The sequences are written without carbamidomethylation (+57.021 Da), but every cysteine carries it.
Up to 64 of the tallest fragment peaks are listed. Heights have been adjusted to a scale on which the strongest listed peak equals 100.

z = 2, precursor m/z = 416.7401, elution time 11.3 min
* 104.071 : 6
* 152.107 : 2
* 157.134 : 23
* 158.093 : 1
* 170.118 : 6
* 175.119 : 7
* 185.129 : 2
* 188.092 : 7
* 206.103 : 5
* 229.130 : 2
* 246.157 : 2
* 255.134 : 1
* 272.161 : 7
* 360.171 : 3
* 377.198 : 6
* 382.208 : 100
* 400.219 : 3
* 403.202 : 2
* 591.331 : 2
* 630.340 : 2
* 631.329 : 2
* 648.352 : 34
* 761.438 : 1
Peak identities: 648.352: y5+, 157.134: a2+, 175.119: y1+, 377.198: y3+, 360.171: y3-NH3+, 591.331: y4+, 246.157: y2+, 185.129: b2+, 631.329: y5-NH3+, 403.202: GK[+86.0368]M internal, 229.130: y2-NH3+, 761.438: y6+, 158.093: y1-NH3+
Putative peptide: AIGK[+86.0368]MAR (prob. 90%)
Chemical formula: C35H65N11O10S
Share of listed intensity explained: 39%
Bonds covered: 6 of 6

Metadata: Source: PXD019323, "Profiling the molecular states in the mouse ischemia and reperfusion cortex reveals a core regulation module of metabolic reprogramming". The sample was obtained from Mus musculus. Digestion protease: trypsin. Fragmentation: HCD; instrument: Q Exactive Plus.